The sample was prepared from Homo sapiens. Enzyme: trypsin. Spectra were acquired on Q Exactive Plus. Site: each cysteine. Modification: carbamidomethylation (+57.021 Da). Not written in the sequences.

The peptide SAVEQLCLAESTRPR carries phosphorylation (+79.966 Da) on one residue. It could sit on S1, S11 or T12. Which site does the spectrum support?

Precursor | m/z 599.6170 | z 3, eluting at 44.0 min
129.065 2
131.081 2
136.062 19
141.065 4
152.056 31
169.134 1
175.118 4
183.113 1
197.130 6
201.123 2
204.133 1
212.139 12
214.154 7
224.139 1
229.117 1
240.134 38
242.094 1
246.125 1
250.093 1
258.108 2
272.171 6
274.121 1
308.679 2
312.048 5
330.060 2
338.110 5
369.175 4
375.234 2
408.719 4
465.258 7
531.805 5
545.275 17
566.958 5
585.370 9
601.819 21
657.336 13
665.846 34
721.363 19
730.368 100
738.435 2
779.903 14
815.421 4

Fits S1, not S11: y10++ at 601.819, y11++ at 665.846 and y12++ at 730.368. Supporting ion data: y10++ at 601.819, y11++ at 665.846 and y12++ at 730.368. Fit: S1, not T12. The modified residue is S1: S[+79.9663]AVEQLCLAESTRPR.

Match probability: 0.99
Peak labels: {"175.118": "y1+", "272.171": "y2+", "308.679": "y5++", "408.719": "y7++", "465.258": "y8++", "545.275": "y9++", "601.819": "y10++", "665.846": "y11++", "730.368": "y12++", "779.903": "y13++", "815.421": "y14++", "338.110": "b3+", "657.336": "y11-NH3++", "721.363": "y12-H2O++", "141.065": "b2-H3PO4+", "240.134": "b3-H3PO4+", "369.175": "b4-H3PO4+", "566.958": "precursor-H3PO4+++", "201.123": "int VE-CO", "229.117": "int VE", "246.125": "int LC-CO", "258.108": "int EQ", "274.121": "int LC"}